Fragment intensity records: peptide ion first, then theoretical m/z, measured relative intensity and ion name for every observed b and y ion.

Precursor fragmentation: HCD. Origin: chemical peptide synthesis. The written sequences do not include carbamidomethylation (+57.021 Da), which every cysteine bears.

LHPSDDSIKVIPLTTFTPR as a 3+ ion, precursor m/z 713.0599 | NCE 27
175.12;20 [y_1]
251.15;519 [b_2]
272.17;10 [y_2]
466.76;70 [y_8²⁺]
497.25;10 [b_9²⁺]
520.29;10 [y_4]
523.31;20 [y_9²⁺]
546.79;100 [b_10²⁺]
603.33;50 [b_11²⁺]
621.34;20 [y_5]
636.89;20 [y_11²⁺]
722.38;40 [y_6]
736.95;20 [y_13²⁺]
794.46;30 [y_14²⁺]
835.47;20 [y_7]
865.41;50 [b_8]
882.98;30 [b_16²⁺]
895.49;30 [y_16²⁺]
932.52;440 [y_8]
933.50;120 [b_17²⁺]
944.01;999 [y_17²⁺]
993.50;30 [b_9]
1045.60;100 [y_9]
1144.67;60 [y_10]
1205.65;30 [b_11]
1272.77;30 [y_11]

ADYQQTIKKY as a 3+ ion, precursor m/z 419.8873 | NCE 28
182.08;230 [y_1]
187.07;330 [b_2]
310.18;240 [y_2]
326.71;30 [y_5²⁺]
390.73;60 [y_6²⁺]
438.27;150 [y_3]
454.76;260 [y_7²⁺]
536.30;999 [y_8²⁺]
551.36;80 [y_4]
593.81;839 [y_9²⁺]
652.40;180 [y_5]
780.46;290 [y_6]
908.52;110 [y_7]

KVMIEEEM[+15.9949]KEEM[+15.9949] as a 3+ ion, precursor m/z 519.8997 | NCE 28
166.05;999 [y_1]
228.17;140 [b_2]
295.10;100 [y_2]
301.17;60 [b_5²⁺]
350.14;160 [y_5²⁺]
359.21;500 [b_3]
414.66;120 [y_6²⁺]
430.22;40 [b_7²⁺]
472.30;949 [b_4]
479.18;50 [y_7²⁺]
543.70;60 [y_8²⁺]
552.23;559 [y_4]
567.78;40 [b_9²⁺]
600.24;70 [y_9²⁺]
601.34;709 [b_5]
632.30;260 [b_10²⁺]
665.76;30 [y_10²⁺]
696.82;539 [b_11²⁺]
699.27;779 [y_5]
730.38;519 [b_6]
828.31;350 [y_6]
859.42;160 [b_7]
957.35;180 [y_7]
1006.46;50 [b_8]
1086.40;40 [y_8]

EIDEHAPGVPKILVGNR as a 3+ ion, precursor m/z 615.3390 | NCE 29
175.12;130 [y_1]
243.13;60 [b_2]
336.21;20 [y_6²⁺]
346.18;240 [y_3]
358.16;30 [b_3]
400.26;80 [y_7²⁺]
445.25;410 [y_4]
448.79;999 [y_8²⁺]
487.20;20 [b_4]
558.34;939 [y_5]
575.36;480 [y_11²⁺]
587.30;60 [b_11²⁺]
610.88;430 [y_12²⁺]
624.26;170 [b_5]
643.84;150 [b_12²⁺]
671.42;819 [y_6]
679.41;240 [y_13²⁺]
695.30;450 [b_6]
700.38;80 [b_13²⁺]
743.93;90 [y_14²⁺]
799.51;160 [y_7]
801.44;410 [y_15²⁺]
849.37;130 [b_8]
896.57;440 [y_8]
948.44;559 [b_9]
1052.66;20 [y_10]
1149.71;220 [y_11]
1173.59;20 [b_11]